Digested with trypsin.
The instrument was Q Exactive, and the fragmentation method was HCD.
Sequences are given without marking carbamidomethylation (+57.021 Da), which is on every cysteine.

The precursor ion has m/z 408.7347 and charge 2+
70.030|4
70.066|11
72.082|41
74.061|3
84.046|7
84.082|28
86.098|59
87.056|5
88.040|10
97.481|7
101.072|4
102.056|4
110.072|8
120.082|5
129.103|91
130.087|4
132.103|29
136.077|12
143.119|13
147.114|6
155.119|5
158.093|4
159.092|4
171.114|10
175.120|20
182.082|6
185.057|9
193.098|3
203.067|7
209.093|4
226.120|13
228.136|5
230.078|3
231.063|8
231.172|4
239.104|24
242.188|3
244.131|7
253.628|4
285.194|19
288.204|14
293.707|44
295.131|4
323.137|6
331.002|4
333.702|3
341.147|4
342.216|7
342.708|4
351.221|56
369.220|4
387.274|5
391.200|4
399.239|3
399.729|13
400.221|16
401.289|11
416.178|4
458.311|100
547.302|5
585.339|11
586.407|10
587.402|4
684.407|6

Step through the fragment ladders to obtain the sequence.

Precursor m/z 408.7347 at 2+ works out to 815.455 Da neutral mass.

y series from the C-terminal end, starting value H2O + H+ (19.018):
y1 175.120: +156.102 = R
y2 288.204: +113.084 = L/I
y3 401.289: +113.085 = L/I
y4 458.311: +57.022 = G
y5 586.407: +128.096 = K
Going from the last y ion to the whole peptide (MH+): 230.06 = a mass that would fit D + D

Starting from a proton (1.007), the b series reads from the N-terminus:
b2 231.063: +230.056 = a mass that would fit D + D
b4 416.178: +185.115 = a gap consistent with G + K
Delta (MH+ - H2O - last b): 382.27 = an open gap

Reading, N- to C-terminus: [230.056 Da]KGLLR (unresolved stretches are given as masses). L stands for leucine or isoleucine, which have the same mass.

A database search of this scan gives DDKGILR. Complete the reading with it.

- DD: calculated 230.054, observed 230.056
The whole peptide comes to 815.450 Da, against 815.455 measured.

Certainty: very strong
Peaks accounted for:
- Imm-K-NH3, 84.08
- Imm-L/I, 86.10
- a1, 88.04
- internal GI-CO, 143.12
- y1-NH3, 158.09
- internal GI, 171.11
- y1, 175.12
- a2, 203.07
- b2, 231.06
- internal DK, 244.13
- y5-NH3++, 285.19
- y2, 288.20
- y5++, 293.71
- b3-H2O, 341.15
- y6-H2O++, 342.22
- y6-NH3++, 342.71
- y6++, 351.22
- precursor-H2O++, 399.73
- precursor-NH3++, 400.22
- y3, 401.29
- b4, 416.18
- y4, 458.31
- y5, 586.41
- y6-NH3, 684.41